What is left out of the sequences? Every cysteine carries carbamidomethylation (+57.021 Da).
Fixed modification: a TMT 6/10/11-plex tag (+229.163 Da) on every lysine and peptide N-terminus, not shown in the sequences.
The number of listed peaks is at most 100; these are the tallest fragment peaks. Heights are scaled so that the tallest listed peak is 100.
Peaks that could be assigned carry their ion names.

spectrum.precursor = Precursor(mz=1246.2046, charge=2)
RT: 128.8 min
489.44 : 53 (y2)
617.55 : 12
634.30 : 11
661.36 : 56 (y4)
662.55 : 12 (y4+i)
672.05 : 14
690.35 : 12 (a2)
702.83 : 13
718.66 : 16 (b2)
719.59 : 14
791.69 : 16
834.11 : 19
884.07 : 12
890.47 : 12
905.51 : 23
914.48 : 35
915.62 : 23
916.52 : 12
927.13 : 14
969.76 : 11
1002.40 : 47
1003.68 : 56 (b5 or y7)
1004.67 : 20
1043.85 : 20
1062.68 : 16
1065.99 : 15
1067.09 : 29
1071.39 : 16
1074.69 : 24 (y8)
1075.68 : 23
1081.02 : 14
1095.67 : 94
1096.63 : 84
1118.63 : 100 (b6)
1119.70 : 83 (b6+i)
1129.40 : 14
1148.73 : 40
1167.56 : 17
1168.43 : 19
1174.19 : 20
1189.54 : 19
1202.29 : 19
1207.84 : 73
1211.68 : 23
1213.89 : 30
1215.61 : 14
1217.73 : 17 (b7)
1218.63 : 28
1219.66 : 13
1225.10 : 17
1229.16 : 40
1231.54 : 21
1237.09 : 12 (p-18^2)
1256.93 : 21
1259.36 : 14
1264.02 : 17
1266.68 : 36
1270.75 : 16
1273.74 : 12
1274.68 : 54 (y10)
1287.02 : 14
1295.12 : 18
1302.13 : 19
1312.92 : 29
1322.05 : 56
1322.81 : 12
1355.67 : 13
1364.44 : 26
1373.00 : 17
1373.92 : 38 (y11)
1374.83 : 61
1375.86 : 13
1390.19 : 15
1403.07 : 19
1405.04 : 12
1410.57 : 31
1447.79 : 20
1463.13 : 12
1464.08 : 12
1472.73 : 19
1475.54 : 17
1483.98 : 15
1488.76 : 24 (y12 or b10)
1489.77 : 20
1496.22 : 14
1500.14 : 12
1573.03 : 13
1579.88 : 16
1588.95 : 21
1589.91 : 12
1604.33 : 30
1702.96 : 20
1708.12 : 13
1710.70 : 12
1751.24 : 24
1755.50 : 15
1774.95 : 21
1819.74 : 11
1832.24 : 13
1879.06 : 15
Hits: {"MKGEVDVSLANVEGDLK": "near certain, 99%"}
Mods: only the fixed ones | Elemental formula: C100[13C]12H190N23[15N]3O34S | Monoisotopic mass: 2490.3972 Da | Precursor mass error: -1.0 ppm | Explained intensity: 23% | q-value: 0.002 | Neutral mass: 2490.395 Da

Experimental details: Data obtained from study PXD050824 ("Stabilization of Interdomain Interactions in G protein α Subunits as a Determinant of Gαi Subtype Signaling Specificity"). Derived from Homo sapiens. Digest: trypsin. Acquisition details: instrument Orbitrap Fusion, fragmentation CID. MS2 resolution: low (0.5 m/z tolerance).